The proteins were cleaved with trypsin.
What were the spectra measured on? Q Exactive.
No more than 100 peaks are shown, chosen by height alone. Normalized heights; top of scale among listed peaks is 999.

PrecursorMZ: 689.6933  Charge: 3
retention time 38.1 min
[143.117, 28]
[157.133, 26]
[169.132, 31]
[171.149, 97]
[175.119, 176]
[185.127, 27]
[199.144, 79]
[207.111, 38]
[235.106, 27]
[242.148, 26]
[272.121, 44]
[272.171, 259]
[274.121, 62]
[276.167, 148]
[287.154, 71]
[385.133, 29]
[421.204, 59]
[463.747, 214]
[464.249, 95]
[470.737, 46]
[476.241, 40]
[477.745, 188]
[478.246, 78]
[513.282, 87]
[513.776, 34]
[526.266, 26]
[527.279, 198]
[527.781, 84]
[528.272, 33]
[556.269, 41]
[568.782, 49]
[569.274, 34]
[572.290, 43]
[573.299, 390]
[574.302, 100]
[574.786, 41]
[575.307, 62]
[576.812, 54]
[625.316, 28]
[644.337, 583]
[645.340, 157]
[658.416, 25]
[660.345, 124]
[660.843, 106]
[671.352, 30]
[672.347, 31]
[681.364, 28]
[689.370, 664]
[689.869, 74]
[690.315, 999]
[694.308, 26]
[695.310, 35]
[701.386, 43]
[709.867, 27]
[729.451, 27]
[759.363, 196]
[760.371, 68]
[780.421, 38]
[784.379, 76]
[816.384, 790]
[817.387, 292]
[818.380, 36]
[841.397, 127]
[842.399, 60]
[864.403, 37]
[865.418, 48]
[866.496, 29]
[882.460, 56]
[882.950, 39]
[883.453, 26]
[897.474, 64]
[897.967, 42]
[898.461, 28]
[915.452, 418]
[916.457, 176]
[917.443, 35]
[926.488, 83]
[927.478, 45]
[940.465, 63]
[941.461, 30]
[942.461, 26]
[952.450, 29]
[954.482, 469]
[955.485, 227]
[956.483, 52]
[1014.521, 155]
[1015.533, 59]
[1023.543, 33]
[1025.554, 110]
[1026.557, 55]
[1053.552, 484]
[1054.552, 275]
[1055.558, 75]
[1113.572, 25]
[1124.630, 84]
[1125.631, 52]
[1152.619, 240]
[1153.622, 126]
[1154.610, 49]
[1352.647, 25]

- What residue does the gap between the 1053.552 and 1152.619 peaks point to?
  The gap comes to 99.067. The residue that fits is valine (V), residue mass 99.068.

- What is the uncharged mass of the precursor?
  Neutral mass: 2066.058 Da; formula: (m/z − 1.00728) × 3.

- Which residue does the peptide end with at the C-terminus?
  R = arginine.

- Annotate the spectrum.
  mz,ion
175.12,y1
276.17,y2
476.24,y4
573.30,y5
287.15,y5^2+
644.34,y6
759.36,y7
816.38,y8
915.45,y9
1014.52,y10
897.47,y18^2+
274.12,b2
784.38,b7
841.40,b8
421.20,b8^2+
954.48,b9
477.75,b9^2+
1053.55,b10
527.28,b10^2+
1152.62,b11
576.81,b11^2+
556.27,y5-NH3
926.49,a9
1025.55,a10
1124.63,a11
171.15,int(VV-CO)
199.14,int(VV)
478.25,b9^2+ isotope
527.78,b10^2+ isotope
574.30,y5 isotope
575.31,y5 2nd isotope
645.34,y6 isotope
760.37,y7 isotope
817.39,y8 isotope
842.40,b8 isotope
916.46,y9 isotope
955.49,b9 isotope
956.48,b9 2nd isotope
1015.53,y10 isotope
1026.56,a10 isotope
1054.55,b10 isotope
1055.56,b10 2nd isotope
1125.63,a11 isotope
1153.62,b11 isotope

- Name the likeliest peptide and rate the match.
  LC(cam)AARPDGIVVVGDAPAETR
Estimated confidence: 0.99
Other candidates: none found

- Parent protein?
  Extradiol ring-cleavage dioxygenase class III enzyme subunit B domain-containing protein (FRAAL5711, Q0RDX3), residues 38 to 57.

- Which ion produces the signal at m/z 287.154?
  Peak at m/z 287.154, assigned y5^2+: the last 5 residues (PAETR), charge 2+.